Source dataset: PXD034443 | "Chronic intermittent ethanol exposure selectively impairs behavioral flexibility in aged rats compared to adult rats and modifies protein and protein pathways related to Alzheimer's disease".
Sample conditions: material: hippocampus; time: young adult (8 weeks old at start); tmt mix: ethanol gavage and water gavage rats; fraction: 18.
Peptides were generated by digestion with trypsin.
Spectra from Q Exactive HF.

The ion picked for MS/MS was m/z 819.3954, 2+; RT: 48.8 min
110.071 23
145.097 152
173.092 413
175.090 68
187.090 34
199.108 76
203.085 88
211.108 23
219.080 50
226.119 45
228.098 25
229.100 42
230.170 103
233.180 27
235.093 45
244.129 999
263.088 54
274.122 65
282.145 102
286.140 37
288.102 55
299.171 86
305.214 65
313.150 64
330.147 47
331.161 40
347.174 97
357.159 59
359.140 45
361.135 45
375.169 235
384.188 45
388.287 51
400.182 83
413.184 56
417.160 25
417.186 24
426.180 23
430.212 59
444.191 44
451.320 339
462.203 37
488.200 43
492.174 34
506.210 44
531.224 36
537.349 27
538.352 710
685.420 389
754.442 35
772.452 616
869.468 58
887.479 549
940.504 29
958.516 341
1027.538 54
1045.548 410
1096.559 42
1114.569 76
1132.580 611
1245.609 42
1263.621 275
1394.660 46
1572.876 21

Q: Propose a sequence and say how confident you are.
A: TAAMMSSADSFSK[TMTpro] - firm, 99%

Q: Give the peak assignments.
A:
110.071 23 unassigned
145.097 152 a2
173.092 413 b2
175.090 68 int AM-CO
187.090 34 unassigned
199.108 76 unassigned
203.085 88 int AM
211.108 23 unassigned
219.080 50 int MS
226.119 45 b3-H2O
228.098 25 unassigned
229.100 42 unassigned
230.170 103 unassigned
233.180 27 unassigned
235.093 45 int MM-CO
244.129 999 b3
263.088 54 int MM
274.122 65 int AAM
282.145 102 unassigned
286.140 37 unassigned
288.102 55 unassigned
299.171 86 unassigned
305.214 65 intact tag
313.150 64 unassigned
330.147 47 unassigned
331.161 40 unassigned
347.174 97 a4
357.159 59 b4-H2O
359.140 45 unassigned
361.135 45 int SSAD
375.169 235 b4
384.188 45 unassigned
388.287 51 unassigned
400.182 83 unassigned
413.184 56 unassigned
417.160 25 unassigned
417.186 24 unassigned
426.180 23 unassigned
430.212 59 unassigned
444.191 44 unassigned
451.320 339 y1
462.203 37 unassigned
488.200 43 b5-H2O
492.174 34 unassigned
506.210 44 b5
531.224 36 unassigned
537.349 27 unassigned
538.352 710 y2
685.420 389 y3
754.442 35 y4-H2O
772.452 616 y4
869.468 58 y5-H2O
887.479 549 y5
940.504 29 y6-H2O
958.516 341 y6
1027.538 54 y7-H2O
1045.548 410 y7
1096.559 42 unassigned
1114.569 76 y8-H2O
1132.580 611 y8
1245.609 42 y9-H2O
1263.621 275 y9
1394.660 46 y10
1572.876 21 unassigned